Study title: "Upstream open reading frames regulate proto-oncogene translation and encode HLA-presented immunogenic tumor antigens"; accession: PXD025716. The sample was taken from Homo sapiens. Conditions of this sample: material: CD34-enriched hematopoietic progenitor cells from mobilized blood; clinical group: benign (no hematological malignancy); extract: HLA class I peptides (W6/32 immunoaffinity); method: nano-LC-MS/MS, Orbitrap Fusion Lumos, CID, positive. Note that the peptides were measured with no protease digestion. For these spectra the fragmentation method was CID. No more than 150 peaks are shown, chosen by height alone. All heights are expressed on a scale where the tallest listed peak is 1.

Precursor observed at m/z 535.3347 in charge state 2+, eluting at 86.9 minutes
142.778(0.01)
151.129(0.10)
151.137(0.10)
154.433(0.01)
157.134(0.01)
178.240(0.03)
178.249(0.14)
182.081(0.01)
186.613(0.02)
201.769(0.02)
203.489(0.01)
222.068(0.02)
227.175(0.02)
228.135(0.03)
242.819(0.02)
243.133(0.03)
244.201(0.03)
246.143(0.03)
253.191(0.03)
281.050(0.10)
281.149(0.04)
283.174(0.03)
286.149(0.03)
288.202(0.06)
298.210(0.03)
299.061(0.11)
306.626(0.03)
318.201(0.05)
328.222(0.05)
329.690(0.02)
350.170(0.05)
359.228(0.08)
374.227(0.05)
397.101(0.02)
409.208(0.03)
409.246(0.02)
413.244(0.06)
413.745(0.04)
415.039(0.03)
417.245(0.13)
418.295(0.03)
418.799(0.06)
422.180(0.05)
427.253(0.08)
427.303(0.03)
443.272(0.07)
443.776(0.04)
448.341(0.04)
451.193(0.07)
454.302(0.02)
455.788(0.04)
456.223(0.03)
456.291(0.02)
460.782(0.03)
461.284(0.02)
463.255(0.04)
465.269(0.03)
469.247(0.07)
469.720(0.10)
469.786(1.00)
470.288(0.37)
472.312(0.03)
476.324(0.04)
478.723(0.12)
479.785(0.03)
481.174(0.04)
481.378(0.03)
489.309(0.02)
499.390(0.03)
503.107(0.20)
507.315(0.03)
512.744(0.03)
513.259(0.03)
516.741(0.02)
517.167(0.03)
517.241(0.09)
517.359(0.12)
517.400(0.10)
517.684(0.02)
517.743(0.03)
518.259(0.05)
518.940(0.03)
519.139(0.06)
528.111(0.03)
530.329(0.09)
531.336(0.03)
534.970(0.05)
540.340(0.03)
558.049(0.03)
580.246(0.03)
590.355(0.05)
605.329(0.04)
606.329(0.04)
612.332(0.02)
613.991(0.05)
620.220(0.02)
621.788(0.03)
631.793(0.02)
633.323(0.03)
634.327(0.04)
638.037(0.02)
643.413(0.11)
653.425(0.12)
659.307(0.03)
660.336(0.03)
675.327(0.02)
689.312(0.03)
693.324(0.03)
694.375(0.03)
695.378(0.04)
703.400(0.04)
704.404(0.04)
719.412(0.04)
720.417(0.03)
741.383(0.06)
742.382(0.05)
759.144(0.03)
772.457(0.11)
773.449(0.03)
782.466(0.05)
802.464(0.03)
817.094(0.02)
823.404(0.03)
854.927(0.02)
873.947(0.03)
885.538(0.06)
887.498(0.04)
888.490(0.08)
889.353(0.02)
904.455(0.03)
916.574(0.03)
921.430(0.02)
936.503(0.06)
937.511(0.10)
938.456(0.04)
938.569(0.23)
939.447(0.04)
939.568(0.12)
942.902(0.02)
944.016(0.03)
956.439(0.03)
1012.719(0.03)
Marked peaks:
y2 288.202
y3 417.245
y4 530.329
y5 643.413
y6 772.457
y7 885.538
y7²⁺ 443.272
b3 298.210
b4 427.253
b5 540.340
b6 653.425
b7 782.466
b8 938.569
b8²⁺ 469.786
b4-H2O 409.246
b8-H2O²⁺ 460.782
a2 157.134
y7²⁺ isotope 443.776
b8-H2O²⁺ isotope 461.284
b8²⁺ isotope 470.288
y4 isotope 531.336
b8 isotope 939.568
Interpretation: ALLELLERL (prob. 0.99)
Modifications: none
Calculated mass: 1068.6543 Da
Precursor error: +0.5 ppm
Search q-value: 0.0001
Organism: Homo sapiens
Precursor neutral mass: 1068.655 Da